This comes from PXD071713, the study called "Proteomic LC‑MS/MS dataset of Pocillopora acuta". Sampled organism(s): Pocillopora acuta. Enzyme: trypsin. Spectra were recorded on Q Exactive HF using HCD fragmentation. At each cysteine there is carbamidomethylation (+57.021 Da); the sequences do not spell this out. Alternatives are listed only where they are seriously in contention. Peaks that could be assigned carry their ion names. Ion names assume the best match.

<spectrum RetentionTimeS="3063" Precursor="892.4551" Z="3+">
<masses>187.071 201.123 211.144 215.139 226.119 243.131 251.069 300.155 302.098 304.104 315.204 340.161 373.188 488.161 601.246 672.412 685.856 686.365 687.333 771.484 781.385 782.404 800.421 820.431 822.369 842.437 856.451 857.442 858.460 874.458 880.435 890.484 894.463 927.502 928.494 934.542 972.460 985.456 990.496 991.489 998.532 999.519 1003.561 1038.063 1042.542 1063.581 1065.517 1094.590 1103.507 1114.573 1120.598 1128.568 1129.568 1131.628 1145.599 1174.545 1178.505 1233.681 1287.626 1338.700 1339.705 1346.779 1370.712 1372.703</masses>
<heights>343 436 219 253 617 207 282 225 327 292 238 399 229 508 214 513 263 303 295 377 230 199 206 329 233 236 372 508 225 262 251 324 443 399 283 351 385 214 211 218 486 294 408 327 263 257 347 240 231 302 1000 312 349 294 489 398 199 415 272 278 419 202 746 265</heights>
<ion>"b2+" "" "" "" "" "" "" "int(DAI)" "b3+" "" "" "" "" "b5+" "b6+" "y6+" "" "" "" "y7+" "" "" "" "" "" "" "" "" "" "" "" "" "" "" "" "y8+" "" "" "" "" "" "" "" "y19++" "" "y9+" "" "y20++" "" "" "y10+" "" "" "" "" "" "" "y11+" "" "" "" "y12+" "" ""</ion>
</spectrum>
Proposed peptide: DADDAIADLN[+0.9840]GKELLGEYVALELAR (fair)
Observed mass: 2674.343 Da